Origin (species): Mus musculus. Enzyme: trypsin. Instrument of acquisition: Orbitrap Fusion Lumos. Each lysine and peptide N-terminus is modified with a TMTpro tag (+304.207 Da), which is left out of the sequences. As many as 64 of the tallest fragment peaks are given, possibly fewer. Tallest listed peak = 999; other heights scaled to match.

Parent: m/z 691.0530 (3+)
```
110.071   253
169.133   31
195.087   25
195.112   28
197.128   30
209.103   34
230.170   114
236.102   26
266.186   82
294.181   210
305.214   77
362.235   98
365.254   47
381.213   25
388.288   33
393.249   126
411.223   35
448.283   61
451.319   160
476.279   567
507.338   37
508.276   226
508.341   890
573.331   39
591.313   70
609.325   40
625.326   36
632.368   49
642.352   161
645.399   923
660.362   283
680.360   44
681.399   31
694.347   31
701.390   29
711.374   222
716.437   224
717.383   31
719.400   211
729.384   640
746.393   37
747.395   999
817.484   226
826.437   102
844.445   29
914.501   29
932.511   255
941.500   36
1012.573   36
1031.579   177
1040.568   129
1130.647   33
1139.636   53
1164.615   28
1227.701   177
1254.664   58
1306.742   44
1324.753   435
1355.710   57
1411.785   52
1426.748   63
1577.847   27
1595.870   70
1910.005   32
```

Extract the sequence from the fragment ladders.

Taking the precursor at m/z 691.0530 with its charge of 3+, we get a neutral mass of 2070.137 Da.

Series: y; read from: C-terminus; start: water plus a proton (19.018):
y1 451.319: +432.301 = K(+304.21)
y2 508.341: +57.022 = G
y3 645.399: +137.058 = H
y4 716.437: +71.038 = A
y5 817.484: +101.047 = T
y6 932.511: +115.027 = D
y7 1031.579: +99.068 = V
y8 1130.647: +99.068 = V
y9 1227.701: +97.054 = P
y10 1324.753: +97.052 = P
y11 1411.785: +87.032 = S
y13 1595.870: +184.085 = a gap consistent with P + S
Remaining mass between the last y ion and MH+: 475.27 = a gap consistent with G + N, after taking off the terminal +304.21

b ladder, starting at 1.007 for a proton, read from the N-terminus:
b1 362.235: +361.228 = G with the terminal +304.21
b2 476.279: +114.044 = N
b3 573.331: +97.052 = P
b4 660.362: +87.031 = S
b5 747.395: +87.033 = S
b6 844.445: +97.050 = P
b7 941.500: +97.055 = P
b8 1040.568: +99.068 = V
b9 1139.636: +99.068 = V
b10 1254.664: +115.028 = D
b11 1355.710: +101.046 = T
b12 1426.748: +71.038 = A
How far from the last b ion to MH+ minus water? 626.39 = a gap, not read here

For the matched peptide, GNPSSPPVVDTAHGK, the calculated mass is 2070.135 Da.

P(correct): 99%
What each peak is: y1 +K = 451.32, y2 +G = 508.34, y3 +H = 645.40, y4 +A = 716.44, y5 +T = 817.48, y6 +D = 932.51, y7 +V = 1031.58, y8 +V = 1130.65, y9 +P = 1227.70, y10 +P = 1324.75, y11 +S = 1411.79, y13 +PS = 1595.87, b1 +G = 362.24, b2 +N = 476.28, b3 +P = 573.33, b4 +S = 660.36, b5 +S = 747.40, b6 +P = 844.45, b7 +P = 941.50, b8 +V = 1040.57, b9 +V = 1139.64, b10 +D = 1254.66, b11 +T = 1355.71, b12 +A = 1426.75, y6-H2O = 914.50, y10-H2O = 1306.74, y13-H2O = 1577.85, b4-H2O = 642.35, b5-H2O = 729.38, b6-H2O = 826.44, a2 = 448.28, a4 = 632.37, a5 = 719.40, a8 = 1012.57, internal-PV-CO = 169.13, internal-HG = 195.09, internal-PP = 195.11, internal-PV = 197.13, internal-AH = 209.10, internal-PPV = 294.18, internal-SPPV = 381.21, internal-PPVV = 393.25, internal-PVVD = 411.22, internal-PPVVD = 508.28, internal-PPVVDT = 609.33, Imm-H = 110.07, whole tag = 305.21